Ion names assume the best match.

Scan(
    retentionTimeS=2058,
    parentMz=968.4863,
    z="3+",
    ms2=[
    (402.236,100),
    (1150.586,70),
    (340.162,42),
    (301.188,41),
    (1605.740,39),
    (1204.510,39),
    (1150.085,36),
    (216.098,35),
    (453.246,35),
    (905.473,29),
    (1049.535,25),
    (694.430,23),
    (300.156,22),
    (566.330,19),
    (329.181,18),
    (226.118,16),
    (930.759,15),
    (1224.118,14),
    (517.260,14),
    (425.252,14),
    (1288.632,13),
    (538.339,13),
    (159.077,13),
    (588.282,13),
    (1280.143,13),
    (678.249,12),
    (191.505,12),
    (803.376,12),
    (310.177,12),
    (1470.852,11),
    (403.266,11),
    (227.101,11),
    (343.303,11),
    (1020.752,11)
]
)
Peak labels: 402.236 y4 | 517.260 y5 +D | 905.473 y8 +PYK | 453.246 y8^2 | 1049.535 y10 +GS | 1605.740 y15 | 803.376 y15^2 | 1150.085 y21^2 | 159.077 b2 +SA | 216.098 b3 +G | 329.181 b4 +I | 301.188 a4 | 226.118 internal PQ | 300.156 internal GIE | 340.162 internal PQN | 566.330 internal PQNIL | 694.430 internal PQNILK | 1150.586 y21^2 iso1
Assignment: SAGIEFPQNILKPTNEDGSPYKDPSAK
Assignment confidence: 90%
Other contenders: none found
Calculated mass: 2902.4349 Da | Precursor mass error: +0.8 ppm | Matched intensity: 72% | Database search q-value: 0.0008 | Protein: Uncharacterized protein (Fjoh_2059, A5FI83) | Measured neutral mass: 2902.437 Da | Cleavage: one end was not made by the enzyme

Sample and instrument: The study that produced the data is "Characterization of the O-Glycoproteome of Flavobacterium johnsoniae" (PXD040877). Source organism: Flavobacterium johnsoniae UW101. Conditions of this sample: strain: UW101; extract: SDS-PAGE gel bands, trypsin digest. Digestion of the proteins employed trypsin. Run on Orbitrap Fusion Lumos.